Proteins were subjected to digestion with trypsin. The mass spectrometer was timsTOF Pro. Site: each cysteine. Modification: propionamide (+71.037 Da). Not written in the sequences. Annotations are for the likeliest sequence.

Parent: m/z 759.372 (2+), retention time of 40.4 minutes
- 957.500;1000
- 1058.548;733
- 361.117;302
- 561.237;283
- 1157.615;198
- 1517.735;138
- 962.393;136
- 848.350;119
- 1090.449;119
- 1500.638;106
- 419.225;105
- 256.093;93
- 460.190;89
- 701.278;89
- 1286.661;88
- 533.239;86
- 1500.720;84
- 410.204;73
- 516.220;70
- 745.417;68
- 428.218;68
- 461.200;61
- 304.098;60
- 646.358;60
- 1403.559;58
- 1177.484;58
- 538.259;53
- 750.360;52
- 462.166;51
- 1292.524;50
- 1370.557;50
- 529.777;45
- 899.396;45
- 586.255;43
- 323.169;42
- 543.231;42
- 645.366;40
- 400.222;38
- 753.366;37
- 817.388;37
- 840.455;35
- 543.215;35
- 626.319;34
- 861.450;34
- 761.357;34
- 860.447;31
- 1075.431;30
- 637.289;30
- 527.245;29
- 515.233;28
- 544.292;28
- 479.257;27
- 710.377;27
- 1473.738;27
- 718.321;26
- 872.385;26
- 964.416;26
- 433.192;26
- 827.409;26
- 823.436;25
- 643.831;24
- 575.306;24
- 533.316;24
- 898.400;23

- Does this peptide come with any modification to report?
  No modifications to list.

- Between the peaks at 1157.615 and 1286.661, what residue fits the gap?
  Observed 129.046, residue mass 129.043, matched to glutamate (E).

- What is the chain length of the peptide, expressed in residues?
  14 residues.

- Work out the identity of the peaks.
  304.10 (CE internal); 361.12 (b3); 419.23 (y4); 460.19 (b4); 479.26 (y9²⁺); 529.78 (y10²⁺); 533.24 (a5); 561.24 (b5); 643.83 (y12²⁺); 646.36 (y6); 745.42 (y7); 750.36 (parent-H2O²⁺); 860.45 (y8); 872.39 (b8); 957.50 (y9); 1058.55 (y10); 1157.62 (y11); 1286.66 (y12); 1517.74 (parent)

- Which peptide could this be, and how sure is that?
  GCEVTPDVNISGQK (confidence 0.99)

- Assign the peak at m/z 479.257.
  At m/z 479.257 the ion is y9²⁺, which denotes the last 9 residues (PDVNISGQK), charge 2+.